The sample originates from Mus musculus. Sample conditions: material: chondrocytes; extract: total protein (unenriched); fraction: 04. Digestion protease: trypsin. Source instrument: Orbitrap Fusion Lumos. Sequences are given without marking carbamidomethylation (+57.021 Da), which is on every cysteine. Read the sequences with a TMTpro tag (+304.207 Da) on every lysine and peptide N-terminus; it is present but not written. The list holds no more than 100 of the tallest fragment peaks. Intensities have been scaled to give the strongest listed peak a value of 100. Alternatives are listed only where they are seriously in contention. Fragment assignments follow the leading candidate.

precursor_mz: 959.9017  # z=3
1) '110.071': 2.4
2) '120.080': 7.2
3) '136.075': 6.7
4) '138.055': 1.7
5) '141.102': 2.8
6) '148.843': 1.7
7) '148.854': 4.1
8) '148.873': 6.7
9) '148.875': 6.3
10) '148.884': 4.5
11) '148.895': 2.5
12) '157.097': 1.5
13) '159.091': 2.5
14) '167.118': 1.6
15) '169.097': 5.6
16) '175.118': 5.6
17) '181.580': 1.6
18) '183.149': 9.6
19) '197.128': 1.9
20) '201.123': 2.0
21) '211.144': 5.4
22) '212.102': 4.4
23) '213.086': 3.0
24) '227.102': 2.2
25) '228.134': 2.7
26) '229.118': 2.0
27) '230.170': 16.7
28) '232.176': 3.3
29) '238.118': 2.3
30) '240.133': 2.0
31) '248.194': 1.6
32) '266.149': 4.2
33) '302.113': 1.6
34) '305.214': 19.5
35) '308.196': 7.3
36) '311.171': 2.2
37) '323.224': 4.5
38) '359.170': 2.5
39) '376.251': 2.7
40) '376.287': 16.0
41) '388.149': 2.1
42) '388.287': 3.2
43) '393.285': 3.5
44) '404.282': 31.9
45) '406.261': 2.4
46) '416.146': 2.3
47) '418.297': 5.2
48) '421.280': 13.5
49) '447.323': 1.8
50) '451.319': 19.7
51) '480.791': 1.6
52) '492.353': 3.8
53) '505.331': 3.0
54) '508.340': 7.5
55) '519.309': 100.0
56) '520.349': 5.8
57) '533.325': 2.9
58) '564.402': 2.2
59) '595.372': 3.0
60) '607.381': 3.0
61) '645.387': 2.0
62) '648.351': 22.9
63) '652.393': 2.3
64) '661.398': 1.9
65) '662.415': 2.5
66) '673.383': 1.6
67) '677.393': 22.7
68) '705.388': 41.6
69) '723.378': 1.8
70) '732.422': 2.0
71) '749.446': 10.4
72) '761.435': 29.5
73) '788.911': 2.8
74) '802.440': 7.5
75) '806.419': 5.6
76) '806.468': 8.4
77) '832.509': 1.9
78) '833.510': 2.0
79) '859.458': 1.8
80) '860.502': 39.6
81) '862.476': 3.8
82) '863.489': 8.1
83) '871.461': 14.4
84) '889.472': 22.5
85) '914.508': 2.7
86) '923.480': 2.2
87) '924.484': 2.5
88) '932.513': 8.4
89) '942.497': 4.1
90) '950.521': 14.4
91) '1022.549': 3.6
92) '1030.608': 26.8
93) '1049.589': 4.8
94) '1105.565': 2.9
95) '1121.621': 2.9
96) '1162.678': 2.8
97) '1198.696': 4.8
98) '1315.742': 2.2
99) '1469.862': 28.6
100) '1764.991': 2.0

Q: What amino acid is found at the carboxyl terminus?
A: Lysine, K.

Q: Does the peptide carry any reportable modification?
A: Modifications to report: none.

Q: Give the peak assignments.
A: internal-GGP at 212.10; internal-APA at 240.13; internal-PAP at 266.15; cleaved tag at 305.21; internal-PIP at 308.20; b1 at 418.30; internal-IPPL at 421.28; y1 at 451.32; a2 at 505.33; y2 at 508.34; internal-PPLLV at 520.35; b2 at 533.33; y3 at 595.37; internal-PPLLVS at 607.38; b3 at 648.35; y4 at 652.39; y5-NH3 at 732.42; y5 at 749.45; b4 at 761.44; y6 at 806.47; a5 at 832.51; b5 at 860.50; y7 at 863.49; y8-H2O at 932.51; y8 at 950.52; b7 at 1030.61; y9 at 1049.59; y10 at 1162.68; b9 at 1198.70; y13 at 1469.86

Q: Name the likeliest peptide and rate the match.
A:
#1 LDDLVVAPAPIPPLLVSGGPGSGK	0.99